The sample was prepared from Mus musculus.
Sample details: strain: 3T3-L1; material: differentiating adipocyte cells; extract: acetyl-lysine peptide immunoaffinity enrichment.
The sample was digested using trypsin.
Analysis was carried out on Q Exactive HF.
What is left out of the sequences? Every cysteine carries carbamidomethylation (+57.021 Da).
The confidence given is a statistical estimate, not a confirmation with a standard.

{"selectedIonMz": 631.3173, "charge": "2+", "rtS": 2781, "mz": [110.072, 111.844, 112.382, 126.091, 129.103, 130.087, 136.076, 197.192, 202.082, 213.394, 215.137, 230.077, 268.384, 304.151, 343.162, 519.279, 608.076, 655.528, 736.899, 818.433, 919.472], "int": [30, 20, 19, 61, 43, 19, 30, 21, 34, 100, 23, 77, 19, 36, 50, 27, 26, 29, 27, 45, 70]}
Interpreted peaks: 519.28 is y4 | 818.43 is y7 +GEL | 919.47 is y8 +T | 230.08 is b2 +ND | 343.16 is b3 +I | 129.10 is y1-H2O | 130.09 is y1-NH3 | 202.08 is a2 | 126.09 is imm K(ac)-NH3
What it could be:
* NDITGELK(ac)DSK	high
Elemental formula: C52H88N14O22 | Theoretical neutral mass: 1260.6198 Da | Matched intensity: 53% | Species: Mus musculus | Neutral mass: 1260.620 Da | Stretches of unproven order: N1-D2, G5-L7, K8-K11